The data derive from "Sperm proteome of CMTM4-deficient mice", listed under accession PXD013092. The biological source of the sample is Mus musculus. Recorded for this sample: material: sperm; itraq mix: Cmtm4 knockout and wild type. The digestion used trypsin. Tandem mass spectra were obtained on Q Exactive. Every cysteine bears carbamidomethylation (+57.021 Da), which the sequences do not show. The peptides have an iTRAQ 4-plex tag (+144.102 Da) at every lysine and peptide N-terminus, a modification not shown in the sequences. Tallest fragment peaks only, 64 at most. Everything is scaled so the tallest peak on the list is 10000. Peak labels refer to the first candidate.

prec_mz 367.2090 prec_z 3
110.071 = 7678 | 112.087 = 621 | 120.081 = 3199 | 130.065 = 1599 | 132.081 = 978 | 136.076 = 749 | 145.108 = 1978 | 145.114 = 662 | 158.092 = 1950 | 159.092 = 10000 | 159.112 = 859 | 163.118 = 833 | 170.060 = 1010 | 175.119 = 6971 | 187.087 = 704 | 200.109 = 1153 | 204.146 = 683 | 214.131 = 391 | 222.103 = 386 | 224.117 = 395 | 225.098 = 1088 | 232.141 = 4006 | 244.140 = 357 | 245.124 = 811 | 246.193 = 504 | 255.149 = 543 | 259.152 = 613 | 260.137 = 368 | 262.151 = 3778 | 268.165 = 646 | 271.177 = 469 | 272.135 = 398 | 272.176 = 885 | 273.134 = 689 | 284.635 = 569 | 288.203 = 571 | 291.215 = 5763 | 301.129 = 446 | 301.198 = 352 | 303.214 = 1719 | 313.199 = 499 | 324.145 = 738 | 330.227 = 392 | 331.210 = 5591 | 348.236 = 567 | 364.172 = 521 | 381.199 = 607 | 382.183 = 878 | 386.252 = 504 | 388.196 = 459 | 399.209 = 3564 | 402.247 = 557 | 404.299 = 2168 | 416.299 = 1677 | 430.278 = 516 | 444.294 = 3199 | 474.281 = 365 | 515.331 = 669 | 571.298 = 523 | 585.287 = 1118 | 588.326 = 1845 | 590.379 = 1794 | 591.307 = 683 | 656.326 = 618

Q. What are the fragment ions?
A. 110.071 = H immonium; 112.087 = R-NH3 immonium; 145.108 = cleaved tag; 158.092 = y1-NH3; 159.092 = W immonium; 175.119 = y1; 200.109 = y3++; 204.146 = a1; 225.098 = int HS; 232.141 = b1; 244.140 = y2-H2O; 245.124 = y2-NH3; 262.151 = y2; 284.635 = y4-NH3++; 303.214 = a2; 313.199 = b2-H2O; 324.145 = int WH; 331.210 = b2; 381.199 = y3-H2O; 382.183 = y3-NH3; 399.209 = y3; 416.299 = a3; 444.294 = b3; 515.331 = b4; 585.287 = y4; 656.326 = y5

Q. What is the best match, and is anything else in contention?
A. SVLAWHSR
Probability: 0.99

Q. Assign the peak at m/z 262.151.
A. It is y2 at m/z 262.151: the last 2 residues (SR), charge 1+.

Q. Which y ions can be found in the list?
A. y1, y2, y3, y4 and y5.